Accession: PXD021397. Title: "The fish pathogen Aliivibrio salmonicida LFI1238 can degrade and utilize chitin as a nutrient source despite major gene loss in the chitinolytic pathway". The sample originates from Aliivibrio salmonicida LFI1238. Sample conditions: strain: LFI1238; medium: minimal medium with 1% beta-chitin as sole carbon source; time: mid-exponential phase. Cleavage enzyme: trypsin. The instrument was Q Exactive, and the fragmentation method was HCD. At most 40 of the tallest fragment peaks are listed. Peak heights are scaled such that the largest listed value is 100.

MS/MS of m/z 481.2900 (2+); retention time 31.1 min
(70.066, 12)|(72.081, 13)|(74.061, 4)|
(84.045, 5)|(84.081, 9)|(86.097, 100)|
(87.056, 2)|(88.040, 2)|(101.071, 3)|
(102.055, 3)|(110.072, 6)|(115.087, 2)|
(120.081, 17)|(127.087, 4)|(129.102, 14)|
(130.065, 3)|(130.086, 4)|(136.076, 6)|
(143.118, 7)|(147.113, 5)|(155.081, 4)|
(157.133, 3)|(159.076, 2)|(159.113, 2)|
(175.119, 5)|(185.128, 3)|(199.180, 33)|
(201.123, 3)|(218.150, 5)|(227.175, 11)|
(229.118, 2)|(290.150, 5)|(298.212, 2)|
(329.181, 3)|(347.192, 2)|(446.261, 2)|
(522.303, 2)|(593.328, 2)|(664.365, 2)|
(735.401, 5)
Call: LLAAFVEAK (confident, 99%)
Modifications: none
Monoisotopic mass: 960.5644 Da
Mass error: +1.1 ppm
Explained intensity: 79%
Cleavages seen: 7 of 8
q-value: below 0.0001
Protein match: Polymerase/histidinol phosphatase N-terminal domain-containing protein (VSAL_I1155, B6EJA8)
Location: 205-213
Observed mass: 960.565 Da
Order not fixed by the main ion series: none
Fragment matches: y1 (147.11); y2 (218.15); y3 (347.19); y4 (446.26); y5 (593.33); y6 (664.37); y7 (735.40); b2 (227.18); b3 (298.21); y1-18 (129.10); y1-17 (130.09); y2-17 (201.12); y3-18 (329.18); a2 (199.18); internal-LA-28 (157.13); internal-LA (185.13); internal-VE (229.12); internal-AAF (290.15); immonium V (72.08); immonium E-18 (84.05); immonium K-17 (84.08); immonium L/I (86.10); immonium E (102.06); immonium F (120.08)